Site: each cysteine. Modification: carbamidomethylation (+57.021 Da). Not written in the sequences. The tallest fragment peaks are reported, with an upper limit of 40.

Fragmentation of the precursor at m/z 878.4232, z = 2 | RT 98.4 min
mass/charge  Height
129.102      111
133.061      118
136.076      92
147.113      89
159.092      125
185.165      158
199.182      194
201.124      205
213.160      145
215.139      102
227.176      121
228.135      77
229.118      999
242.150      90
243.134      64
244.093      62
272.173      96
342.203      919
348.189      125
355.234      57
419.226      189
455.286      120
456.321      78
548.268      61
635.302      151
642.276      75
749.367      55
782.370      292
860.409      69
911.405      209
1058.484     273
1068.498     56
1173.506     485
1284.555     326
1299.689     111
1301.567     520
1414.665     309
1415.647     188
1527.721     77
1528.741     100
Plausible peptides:
#1 VELIQDFEFSEASNK (99%)
PTMs: none
Monoisotopic mass: 1754.8363 Da
Backbone bonds with an ion: 12 of 14
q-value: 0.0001
Precursor neutral mass: 1754.832 Da
Residues whose order the peaks leave open: V1-E2, S13-N14
Assignments:
m/z 229.12: b2
m/z 342.20: b3
m/z 1301.57: y11
m/z 1173.51: y10
m/z 1414.67: y12
m/z 782.37: y7
m/z 1058.48: y9
m/z 911.41: y8
m/z 201.12: a2
m/z 199.18: LI-CO internal
m/z 419.23: y4
m/z 635.30: y6
m/z 348.19: y3
m/z 227.18: LI internal
m/z 455.29: b4
m/z 129.10: y1-H2O
m/z 215.14: EL-CO internal
m/z 242.15: IQ internal
m/z 147.11: y1
m/z 1527.72: y13
m/z 642.28: y11-H2O(2+)
m/z 243.13: EL internal
m/z 244.09: QD internal
m/z 548.27: y5
m/z 355.23: LIQ internal

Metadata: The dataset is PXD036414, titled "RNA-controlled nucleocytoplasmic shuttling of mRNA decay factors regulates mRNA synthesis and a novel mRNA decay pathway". Sample source (organism): Saccharomyces cerevisiae. Experimental condition: treatment: anti-FLAG pull-down (bait Xrn1-FLAG); extract: SDS-PAGE in-gel tryptic digest. Cleaved with trypsin. Measured on Q Exactive (HCD).